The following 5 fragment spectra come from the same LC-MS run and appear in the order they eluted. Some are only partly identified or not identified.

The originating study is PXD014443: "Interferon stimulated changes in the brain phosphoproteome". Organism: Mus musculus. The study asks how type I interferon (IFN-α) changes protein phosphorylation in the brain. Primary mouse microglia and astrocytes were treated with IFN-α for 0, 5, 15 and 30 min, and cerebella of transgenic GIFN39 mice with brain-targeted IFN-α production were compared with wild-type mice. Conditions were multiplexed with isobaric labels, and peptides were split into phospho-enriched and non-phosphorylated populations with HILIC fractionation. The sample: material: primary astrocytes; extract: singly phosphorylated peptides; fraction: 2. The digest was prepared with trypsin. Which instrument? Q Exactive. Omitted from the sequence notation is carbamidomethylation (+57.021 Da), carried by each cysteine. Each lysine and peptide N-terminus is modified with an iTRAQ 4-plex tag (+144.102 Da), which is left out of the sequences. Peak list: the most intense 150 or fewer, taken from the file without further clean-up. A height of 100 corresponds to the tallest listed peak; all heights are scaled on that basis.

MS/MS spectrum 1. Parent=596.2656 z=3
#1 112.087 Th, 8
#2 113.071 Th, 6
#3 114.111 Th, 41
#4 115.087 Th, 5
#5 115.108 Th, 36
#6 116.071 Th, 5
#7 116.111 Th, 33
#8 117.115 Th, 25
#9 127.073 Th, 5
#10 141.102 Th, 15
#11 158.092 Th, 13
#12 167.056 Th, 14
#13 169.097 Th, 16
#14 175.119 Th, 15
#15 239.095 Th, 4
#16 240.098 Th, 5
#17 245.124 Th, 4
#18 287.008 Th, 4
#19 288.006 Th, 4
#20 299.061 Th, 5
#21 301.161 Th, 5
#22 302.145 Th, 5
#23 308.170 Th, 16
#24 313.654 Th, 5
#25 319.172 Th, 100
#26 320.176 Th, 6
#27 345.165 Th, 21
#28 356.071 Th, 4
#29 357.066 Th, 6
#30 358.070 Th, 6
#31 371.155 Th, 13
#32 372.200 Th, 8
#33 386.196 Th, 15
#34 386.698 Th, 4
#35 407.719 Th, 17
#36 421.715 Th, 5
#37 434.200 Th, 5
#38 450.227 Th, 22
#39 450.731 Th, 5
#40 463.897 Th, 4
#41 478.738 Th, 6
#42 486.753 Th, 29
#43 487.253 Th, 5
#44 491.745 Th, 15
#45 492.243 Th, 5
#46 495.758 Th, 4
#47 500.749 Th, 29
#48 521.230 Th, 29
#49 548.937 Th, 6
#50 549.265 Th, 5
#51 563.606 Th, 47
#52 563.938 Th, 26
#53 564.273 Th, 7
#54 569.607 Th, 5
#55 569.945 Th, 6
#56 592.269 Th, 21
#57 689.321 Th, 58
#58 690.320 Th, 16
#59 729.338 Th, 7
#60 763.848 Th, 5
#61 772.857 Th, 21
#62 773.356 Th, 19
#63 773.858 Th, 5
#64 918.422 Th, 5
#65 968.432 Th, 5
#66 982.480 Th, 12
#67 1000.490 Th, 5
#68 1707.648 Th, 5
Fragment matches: y1 +R at 175.119; y3 +GS at 319.172; y4 +D at 434.200; y5 +S at 521.230; y6 +A at 592.269; y7 +P at 689.321; y7++ at 345.165; y10 +AGT at 918.422; b5++ at 371.155; y1-NH3 at 158.092; y2-NH3 at 245.124; y3-H2O at 301.161; y3-NH3 at 302.145; y15-H3PO4++ at 729.338; b6-H3PO4++ at 386.196; b7-H3PO4++ at 421.715; b8-H3PO4++ at 450.227; b9-H3PO4 at 1000.490; b9-H3PO4++ at 500.749; precursor-H3PO4+++ at 563.606; internal-PA-CO at 141.102; internal-PA at 169.097; imm(R-NH3) at 112.087; tag reporter at 114.111; tag reporter at 115.108; tag reporter at 116.111; tag reporter at 117.115; y3 13C at 320.176; b6-H3PO4++ 13C at 386.698; b8-H3PO4++ 13C at 450.731; precursor-H3PO4+++ 13C at 563.938; precursor-H3PO4+++ 13C2 at 564.273; y7 13C at 690.320
Sequence: SGS[+79.9663]REQAGTPASDGSR
ID confidence: leaning
Lower-ranked matches: S[+79.9663]GSREQAGTPASDGSR - doubtful
Localization is not certain.
Measured neutral mass: 1785.775 Da

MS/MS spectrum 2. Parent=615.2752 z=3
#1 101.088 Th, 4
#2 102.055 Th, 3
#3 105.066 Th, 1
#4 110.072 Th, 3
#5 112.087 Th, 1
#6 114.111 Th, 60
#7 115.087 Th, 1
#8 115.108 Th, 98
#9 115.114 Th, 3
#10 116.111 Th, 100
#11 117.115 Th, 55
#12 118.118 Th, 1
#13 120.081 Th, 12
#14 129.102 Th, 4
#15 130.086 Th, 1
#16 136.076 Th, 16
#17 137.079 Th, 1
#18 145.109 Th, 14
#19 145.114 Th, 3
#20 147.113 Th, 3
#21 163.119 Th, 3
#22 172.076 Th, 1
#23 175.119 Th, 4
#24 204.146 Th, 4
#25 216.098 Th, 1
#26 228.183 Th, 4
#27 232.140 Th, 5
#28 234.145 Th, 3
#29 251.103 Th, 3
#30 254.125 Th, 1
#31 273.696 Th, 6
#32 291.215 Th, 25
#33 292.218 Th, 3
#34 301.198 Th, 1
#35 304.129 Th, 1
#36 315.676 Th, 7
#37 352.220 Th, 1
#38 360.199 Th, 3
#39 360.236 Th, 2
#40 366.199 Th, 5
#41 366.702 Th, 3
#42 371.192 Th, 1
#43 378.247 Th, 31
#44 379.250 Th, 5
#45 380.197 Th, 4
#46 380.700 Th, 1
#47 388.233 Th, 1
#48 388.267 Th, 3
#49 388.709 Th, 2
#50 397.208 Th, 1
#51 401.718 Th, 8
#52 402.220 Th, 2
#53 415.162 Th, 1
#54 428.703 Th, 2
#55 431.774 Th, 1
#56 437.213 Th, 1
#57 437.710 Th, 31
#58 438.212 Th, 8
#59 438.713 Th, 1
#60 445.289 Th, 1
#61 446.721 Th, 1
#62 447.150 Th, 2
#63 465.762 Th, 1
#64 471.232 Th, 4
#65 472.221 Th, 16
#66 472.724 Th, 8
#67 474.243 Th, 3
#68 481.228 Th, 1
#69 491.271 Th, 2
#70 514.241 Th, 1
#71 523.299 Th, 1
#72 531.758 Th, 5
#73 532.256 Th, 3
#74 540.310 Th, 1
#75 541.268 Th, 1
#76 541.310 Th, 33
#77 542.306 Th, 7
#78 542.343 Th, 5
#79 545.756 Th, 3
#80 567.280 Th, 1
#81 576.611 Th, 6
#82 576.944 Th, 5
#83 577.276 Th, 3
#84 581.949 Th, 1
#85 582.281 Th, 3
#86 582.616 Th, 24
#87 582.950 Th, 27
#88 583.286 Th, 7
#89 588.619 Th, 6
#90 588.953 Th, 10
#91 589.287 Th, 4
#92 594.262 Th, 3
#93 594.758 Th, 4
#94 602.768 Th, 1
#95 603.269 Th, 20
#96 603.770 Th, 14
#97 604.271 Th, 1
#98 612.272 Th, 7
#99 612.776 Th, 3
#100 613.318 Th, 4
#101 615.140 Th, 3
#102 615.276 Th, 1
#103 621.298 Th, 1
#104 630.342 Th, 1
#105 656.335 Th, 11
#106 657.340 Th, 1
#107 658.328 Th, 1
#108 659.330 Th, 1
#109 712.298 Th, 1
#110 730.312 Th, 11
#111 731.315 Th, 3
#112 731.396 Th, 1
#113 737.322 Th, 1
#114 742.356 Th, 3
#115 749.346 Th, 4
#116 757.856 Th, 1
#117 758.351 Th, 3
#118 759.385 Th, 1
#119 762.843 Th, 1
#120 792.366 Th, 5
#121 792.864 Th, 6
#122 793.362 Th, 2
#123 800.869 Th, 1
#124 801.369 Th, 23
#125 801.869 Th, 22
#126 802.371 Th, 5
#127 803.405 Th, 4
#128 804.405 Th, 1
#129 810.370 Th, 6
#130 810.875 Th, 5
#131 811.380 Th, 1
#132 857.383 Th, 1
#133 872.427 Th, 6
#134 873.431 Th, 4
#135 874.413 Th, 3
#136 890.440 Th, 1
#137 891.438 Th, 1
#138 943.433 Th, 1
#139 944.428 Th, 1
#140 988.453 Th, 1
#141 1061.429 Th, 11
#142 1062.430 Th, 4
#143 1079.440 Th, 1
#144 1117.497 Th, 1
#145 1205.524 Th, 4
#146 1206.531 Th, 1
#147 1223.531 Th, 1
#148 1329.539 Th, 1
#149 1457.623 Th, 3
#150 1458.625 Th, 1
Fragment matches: y1 +K at 291.215; y2 +S at 378.247; y3 +Y at 541.310; y4 +D at 656.335; y5 +F at 803.405; b1 +S at 232.140; b2 +Q at 360.199; b3 +N at 474.243; b4 +R at 630.342; b4++ at 315.676; b5 +E at 759.385; b5++ at 380.197; b6 +D at 874.413; b6++ at 437.710; y2-H2O at 360.236; y3-H2O at 523.299; y6-H3PO4 at 872.427; y11-H3PO4++ at 757.856; b4-NH3 at 613.318; b5-NH3 at 742.356; b5-H2O++ at 371.192; b6-NH3 at 857.383; b6-H2O++ at 428.703; b7-H3PO4 at 943.433; b7-H3PO4++ at 472.221; b8-H3PO4++ at 545.756; b9-H3PO4 at 1205.524; b9-H3PO4++ at 603.269; a1 at 204.146; a5 at 731.396; precursor-H3PO4+++ at 582.616; precursor+++ at 615.276; internal-YS at 251.103; imm(E) at 102.055; imm(R-NH3) at 112.087; imm(F) at 120.081; imm(Y) at 136.076; tag ion at 145.109; tag reporter at 114.111; tag reporter at 115.108; tag reporter at 115.114; tag reporter at 116.111; tag reporter at 117.115; tag reporter 13C at 118.118; imm(Y) 13C at 137.079; y1 13C at 292.218; y2 13C at 379.250; b5++ 13C at 380.700; b6++ 13C at 438.212; b6++ 13C2 at 438.713; b7-H3PO4++ 13C at 472.724; precursor-H3PO4+++ 13C at 582.950; precursor-H3PO4+++ 13C2 at 583.286; b9-H3PO4++ 13C at 603.770; b9-H3PO4++ 13C2 at 604.271; y4 13C at 657.340; y5 13C at 804.405; y6-H3PO4 13C at 873.431; b7-H3PO4 13C at 944.428; b9-H3PO4 13C at 1206.531
Sequence: SQNREDS[+79.9663]FDYSK
ID confidence: confident
Calculated mass: 1842.8029 Da; Bond coverage: 11 of 11; Measured neutral mass: 1842.804 Da

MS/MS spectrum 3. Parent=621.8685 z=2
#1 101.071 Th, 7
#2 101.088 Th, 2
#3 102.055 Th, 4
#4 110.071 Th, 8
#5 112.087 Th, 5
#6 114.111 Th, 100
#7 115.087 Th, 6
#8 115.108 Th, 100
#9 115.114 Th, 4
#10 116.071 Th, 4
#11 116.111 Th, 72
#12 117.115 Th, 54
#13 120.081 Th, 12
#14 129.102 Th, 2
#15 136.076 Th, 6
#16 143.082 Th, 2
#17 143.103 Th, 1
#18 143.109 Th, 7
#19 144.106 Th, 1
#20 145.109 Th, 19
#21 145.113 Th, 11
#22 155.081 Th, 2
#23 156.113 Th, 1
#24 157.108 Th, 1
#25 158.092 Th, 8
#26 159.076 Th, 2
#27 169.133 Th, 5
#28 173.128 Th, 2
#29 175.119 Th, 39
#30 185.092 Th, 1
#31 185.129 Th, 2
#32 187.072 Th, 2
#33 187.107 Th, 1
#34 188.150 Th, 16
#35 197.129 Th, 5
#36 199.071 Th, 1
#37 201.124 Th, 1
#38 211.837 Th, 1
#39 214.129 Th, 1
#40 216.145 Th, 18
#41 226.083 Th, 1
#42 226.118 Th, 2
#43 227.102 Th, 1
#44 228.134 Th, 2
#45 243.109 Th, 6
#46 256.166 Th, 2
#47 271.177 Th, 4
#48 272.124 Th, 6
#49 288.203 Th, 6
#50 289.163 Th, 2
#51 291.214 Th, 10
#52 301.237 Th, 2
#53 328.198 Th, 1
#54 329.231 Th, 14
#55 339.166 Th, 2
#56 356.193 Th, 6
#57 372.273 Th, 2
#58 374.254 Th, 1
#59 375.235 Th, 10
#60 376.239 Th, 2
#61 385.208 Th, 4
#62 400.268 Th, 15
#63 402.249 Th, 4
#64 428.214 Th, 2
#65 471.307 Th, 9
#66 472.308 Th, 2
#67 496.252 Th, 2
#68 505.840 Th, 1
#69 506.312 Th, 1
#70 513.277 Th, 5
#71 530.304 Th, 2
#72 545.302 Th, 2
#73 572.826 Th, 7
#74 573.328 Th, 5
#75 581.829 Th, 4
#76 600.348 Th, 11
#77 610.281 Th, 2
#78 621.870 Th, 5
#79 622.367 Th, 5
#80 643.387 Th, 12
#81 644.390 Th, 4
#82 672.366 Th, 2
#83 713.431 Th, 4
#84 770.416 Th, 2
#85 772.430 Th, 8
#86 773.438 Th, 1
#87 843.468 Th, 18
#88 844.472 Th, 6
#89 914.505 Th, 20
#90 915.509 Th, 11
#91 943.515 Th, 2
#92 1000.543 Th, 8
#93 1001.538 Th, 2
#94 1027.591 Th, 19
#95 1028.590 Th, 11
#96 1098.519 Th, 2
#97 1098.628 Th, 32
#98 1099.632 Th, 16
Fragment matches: y1 +R at 175.119; y2 +L at 288.203; y4 +NQ at 530.304; y5 +L at 643.387; y6 +E at 772.430; y7 +A at 843.468; y8 +A at 914.505; y9 +L at 1027.591; b1 +A at 216.145; b2 +L at 329.231; b3 +A at 400.268; b4 +A at 471.307; b5 +E at 600.348; b6 +L at 713.431; y1-H2O at 157.108; y1-NH3 at 158.092; y2-NH3 at 271.177; y4-NH3 at 513.277; a1 at 188.150; a2 at 301.237; a3 at 372.273; precursor++ at 621.870; internal-AA-CO at 115.087; internal-AA at 143.082; internal-LA at 185.129; internal-LN at 228.134; internal-NQ at 243.109; internal-LAA at 256.166; internal-AAE at 272.124; internal-LNQ at 356.193; internal-LAAE at 385.208; internal-AELN at 428.214; imm(Q) at 101.071; imm(E) at 102.055; imm(R-NH3) at 112.087; tag ion at 145.109; tag reporter at 114.111; tag reporter at 115.108; tag reporter at 115.114; tag reporter at 116.111; tag reporter at 117.115; b4 13C at 472.308; precursor++ 13C at 622.367; y5 13C at 644.390; y6 13C at 773.438; y7 13C at 844.472; y8 13C at 915.509; y9 13C at 1028.590
Sequence: ALAAELNQLR
ID confidence: confident
Calculated mass: 1241.7214 Da; Bond coverage: 8 of 9; Measured neutral mass: 1241.722 Da

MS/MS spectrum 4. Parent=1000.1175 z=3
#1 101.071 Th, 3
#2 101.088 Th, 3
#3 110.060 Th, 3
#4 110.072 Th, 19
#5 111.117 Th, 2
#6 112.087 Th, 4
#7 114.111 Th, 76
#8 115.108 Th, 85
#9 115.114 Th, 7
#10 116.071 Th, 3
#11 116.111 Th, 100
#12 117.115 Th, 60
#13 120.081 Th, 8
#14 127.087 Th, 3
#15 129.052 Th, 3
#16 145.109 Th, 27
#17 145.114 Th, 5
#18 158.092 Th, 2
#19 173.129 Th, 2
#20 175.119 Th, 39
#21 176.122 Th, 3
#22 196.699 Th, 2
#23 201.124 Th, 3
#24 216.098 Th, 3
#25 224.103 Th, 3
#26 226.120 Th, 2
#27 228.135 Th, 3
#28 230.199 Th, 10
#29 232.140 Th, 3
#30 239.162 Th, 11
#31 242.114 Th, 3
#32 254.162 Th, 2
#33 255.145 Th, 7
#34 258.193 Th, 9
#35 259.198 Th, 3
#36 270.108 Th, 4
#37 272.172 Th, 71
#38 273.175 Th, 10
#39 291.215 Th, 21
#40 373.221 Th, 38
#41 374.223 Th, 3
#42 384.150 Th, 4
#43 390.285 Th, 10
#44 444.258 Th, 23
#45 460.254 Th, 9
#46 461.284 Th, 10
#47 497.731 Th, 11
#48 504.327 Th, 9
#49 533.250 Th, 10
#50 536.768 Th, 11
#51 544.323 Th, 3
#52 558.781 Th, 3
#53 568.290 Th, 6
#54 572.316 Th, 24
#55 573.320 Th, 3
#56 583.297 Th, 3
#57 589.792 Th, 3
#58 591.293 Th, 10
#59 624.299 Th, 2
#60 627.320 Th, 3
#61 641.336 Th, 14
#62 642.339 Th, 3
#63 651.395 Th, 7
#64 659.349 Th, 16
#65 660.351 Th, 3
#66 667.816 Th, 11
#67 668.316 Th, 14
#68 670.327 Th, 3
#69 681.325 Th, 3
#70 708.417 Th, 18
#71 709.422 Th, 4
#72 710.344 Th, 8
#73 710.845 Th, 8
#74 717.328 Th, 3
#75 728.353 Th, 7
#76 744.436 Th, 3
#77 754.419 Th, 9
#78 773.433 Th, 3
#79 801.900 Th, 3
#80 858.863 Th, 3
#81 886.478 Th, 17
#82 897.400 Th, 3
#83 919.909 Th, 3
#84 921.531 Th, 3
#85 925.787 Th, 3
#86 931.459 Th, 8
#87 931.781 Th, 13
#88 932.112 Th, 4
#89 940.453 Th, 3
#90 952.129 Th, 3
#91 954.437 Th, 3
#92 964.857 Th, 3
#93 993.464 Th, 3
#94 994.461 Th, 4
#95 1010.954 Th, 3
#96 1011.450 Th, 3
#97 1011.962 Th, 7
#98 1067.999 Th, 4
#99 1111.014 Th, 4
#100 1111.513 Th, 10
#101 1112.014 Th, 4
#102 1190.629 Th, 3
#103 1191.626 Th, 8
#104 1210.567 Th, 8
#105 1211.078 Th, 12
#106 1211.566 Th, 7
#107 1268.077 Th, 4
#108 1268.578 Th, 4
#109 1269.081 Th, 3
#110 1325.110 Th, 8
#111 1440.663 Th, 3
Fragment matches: y1 +R at 175.119; y2 +P at 272.172; b1 +L at 258.193; b2 +D at 373.221; b3 +A at 444.258; b4 +Q at 572.316; b5 +S at 659.349; b7 +LN at 886.478; y1-NH3 at 158.092; y2-H2O at 254.162; y2-NH3 at 255.145; y6-H3PO4 at 627.320; b5-H2O at 641.336; b6-H2O at 754.419; a1 at 230.199; a4 at 544.323; internal-SL-CO at 173.129; internal-SL at 201.124; internal-QS at 216.098; internal-LN at 228.135; imm(Q) at 101.071; imm(R-NH3) at 112.087; imm(F) at 120.081; tag ion at 145.109; tag reporter at 114.111; tag reporter at 115.108; tag reporter at 115.114; tag reporter at 116.111; tag reporter at 117.115; y1 13C at 176.122; b1 13C at 259.198; y2 13C at 273.175; b2 13C at 374.223; b4 13C at 573.320; b5-H2O 13C at 642.339; b5 13C at 660.351
Sequence: LDAQSLNLSQEDFDRYM[+15.9949]SGQTS[+79.9663]PR
ID confidence: tentative
Lower-ranked matches: LDAQSLNLSQEDFDRYM[+15.9949]S[+79.9663]GQTSPR - doubtful; LDAQSLNLS[+79.9663]QEDFDRYM[+15.9949]SGQTSPR - doubtful; LDAQSLNLSQEDFDRY[+79.9663]M[+15.9949]SGQTSPR - doubtful
Localization is not certain.
Measured neutral mass: 2997.331 Da

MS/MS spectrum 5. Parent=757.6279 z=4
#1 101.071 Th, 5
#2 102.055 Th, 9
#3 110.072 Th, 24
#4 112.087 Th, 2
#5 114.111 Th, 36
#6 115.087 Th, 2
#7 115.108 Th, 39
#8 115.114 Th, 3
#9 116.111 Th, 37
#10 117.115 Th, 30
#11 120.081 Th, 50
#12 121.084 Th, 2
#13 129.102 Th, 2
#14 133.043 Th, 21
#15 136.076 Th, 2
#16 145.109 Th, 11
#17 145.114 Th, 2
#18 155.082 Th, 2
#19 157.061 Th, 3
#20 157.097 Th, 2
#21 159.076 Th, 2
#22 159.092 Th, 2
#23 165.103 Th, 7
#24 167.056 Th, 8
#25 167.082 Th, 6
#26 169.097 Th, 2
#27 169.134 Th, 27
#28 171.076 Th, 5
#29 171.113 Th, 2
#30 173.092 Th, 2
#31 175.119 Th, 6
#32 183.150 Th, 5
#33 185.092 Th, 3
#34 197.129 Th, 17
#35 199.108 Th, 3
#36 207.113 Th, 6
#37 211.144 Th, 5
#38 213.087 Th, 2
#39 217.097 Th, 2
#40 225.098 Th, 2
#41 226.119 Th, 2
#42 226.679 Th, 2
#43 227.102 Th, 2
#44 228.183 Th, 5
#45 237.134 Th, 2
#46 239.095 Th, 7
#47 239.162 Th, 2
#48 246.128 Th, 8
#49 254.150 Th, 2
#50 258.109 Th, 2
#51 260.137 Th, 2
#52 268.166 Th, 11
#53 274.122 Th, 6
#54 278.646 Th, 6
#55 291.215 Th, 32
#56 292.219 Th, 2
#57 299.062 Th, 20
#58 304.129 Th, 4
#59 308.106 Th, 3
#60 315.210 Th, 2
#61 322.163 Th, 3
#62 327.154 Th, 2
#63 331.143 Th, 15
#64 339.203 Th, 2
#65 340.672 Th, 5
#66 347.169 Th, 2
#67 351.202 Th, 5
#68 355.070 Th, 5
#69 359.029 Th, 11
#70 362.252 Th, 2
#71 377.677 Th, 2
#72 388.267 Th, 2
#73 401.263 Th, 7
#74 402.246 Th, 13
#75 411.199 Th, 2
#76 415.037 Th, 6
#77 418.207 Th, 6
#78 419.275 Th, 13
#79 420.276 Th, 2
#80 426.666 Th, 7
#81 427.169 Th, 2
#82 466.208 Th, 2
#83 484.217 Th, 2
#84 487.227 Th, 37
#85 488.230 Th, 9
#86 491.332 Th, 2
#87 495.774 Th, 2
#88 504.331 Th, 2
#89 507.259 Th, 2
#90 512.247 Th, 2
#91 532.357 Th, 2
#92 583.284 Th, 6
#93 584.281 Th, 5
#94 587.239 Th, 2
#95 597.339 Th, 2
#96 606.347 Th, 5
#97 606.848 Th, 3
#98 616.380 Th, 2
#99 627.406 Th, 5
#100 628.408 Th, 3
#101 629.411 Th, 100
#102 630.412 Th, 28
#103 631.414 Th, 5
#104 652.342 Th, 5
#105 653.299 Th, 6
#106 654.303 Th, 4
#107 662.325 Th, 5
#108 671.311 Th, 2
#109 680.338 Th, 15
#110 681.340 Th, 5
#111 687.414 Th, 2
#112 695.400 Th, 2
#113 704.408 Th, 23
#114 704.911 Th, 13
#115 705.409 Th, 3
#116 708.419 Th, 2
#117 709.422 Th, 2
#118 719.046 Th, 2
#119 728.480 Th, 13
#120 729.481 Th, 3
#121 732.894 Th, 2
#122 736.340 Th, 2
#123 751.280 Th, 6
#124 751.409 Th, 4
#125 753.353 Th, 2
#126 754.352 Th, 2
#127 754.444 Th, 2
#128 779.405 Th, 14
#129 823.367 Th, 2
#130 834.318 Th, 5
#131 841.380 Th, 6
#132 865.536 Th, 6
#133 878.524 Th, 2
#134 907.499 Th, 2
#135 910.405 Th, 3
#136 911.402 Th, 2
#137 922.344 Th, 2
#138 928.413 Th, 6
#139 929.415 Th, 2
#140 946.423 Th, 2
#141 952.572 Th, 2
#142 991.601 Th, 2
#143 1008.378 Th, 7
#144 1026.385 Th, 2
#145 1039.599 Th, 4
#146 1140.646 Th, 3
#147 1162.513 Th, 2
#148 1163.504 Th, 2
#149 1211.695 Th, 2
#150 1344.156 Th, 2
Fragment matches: y1 +K at 291.215; y2 +Q at 419.275; y3 +I at 532.357; y4 +P at 629.411; y4++ at 315.210; y5 +V at 728.480; y6 +H at 865.536; y7 +S at 952.572; y8 +S at 1039.599; y9 +T at 1140.646; y10 +A at 1211.695; y10++ at 606.347; y12++ +PV at 704.408; b1 +D at 260.137; b2 +S at 347.169; b3 +A at 418.207; y2-H2O at 401.263; y2-NH3 at 402.246; y10-H2O++ at 597.339; y12-H2O++ at 695.400; b4-H3PO4 at 487.227; b5-H3PO4 at 584.281; b6-H3PO4 at 671.311; b6-H2O at 751.280; b9-H3PO4 at 946.423; b9-H2O at 1026.385; internal-GV-CO at 129.102; internal-AT-H2O at 155.082; internal-GV at 157.097; internal-SA at 159.076; internal-PS-H2O at 167.082; internal-VP-CO at 169.134; internal-LG at 171.113; internal-AT at 173.092; internal-PI-CO at 183.150; internal-PS at 185.092; internal-VP at 197.129; internal-PI at 211.144; internal-SH at 225.098; internal-HV at 237.134; internal-CL-CO at 246.128; internal-GVP at 254.150; internal-PVA at 268.166; internal-CL at 274.122; internal-FC at 308.106; internal-CLG at 331.143; internal-PIQ at 339.203; internal-SSHV at 411.199; imm(Q) at 101.071; imm(H) at 110.072; imm(F) at 120.081; imm(C(cam)) at 133.043; tag ion at 145.109; tag reporter at 114.111; tag reporter at 115.108; tag reporter at 115.114; tag reporter at 116.111; tag reporter at 117.115; imm(F) 13C at 121.084; y1 13C at 292.219; y2 13C at 420.276; b4-H3PO4 13C at 488.230; y10++ 13C at 606.848; y4 13C at 630.412; y4 13C2 at 631.414; y12++ 13C at 704.911; y12++ 13C2 at 705.409; y5 13C at 729.481
Sequence: DSAS[+79.9663]PSTSSFCLGVPVATSSHVPIQK
ID confidence: fairly confident
Calculated mass: 3026.4664 Da; Bond coverage: 14 of 25; Measured neutral mass: 3026.482 Da